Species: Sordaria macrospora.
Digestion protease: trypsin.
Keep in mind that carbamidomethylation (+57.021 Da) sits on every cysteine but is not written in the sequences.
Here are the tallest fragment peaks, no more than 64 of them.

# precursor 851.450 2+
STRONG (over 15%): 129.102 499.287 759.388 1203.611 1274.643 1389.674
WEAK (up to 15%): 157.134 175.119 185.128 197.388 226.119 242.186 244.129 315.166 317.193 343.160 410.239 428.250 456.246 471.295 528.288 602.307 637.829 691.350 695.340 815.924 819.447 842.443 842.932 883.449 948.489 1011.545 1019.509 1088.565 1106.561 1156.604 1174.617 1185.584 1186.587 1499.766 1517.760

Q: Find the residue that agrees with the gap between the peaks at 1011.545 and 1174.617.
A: The difference is 163.072, which corresponds to tyrosine (Y), residue mass 163.063.

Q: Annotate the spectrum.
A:
1203.611,y11
1389.674,y13
1274.643,y12
499.287,b5
759.388,y14(2+)
528.288,y5
428.250,b4
637.829,y12(2+)
819.447,y7
691.350,y6
1106.561,y10
948.489,y8
602.307,y11(2+)
695.340,y13(2+)
315.166,KDA internal
842.443,precursor-18(2+)
1174.617,b11
410.239,b4-18
1156.604,b11-18
471.295,a5
157.134,a2
1011.545,b10
175.119,y1
842.932,precursor-17(2+)
1186.587,y11-17
1517.760,y14
815.924,y15(2+)
1499.766,y14-18
185.128,b2
244.129,KD internal
883.449,b9
242.186,LK internal
317.193,y3

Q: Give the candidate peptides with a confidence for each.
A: ALKDAPSAEKYPNAAR
Match probability: 0.99

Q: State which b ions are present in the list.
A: b2, b4, b5, b9, b10 and b11.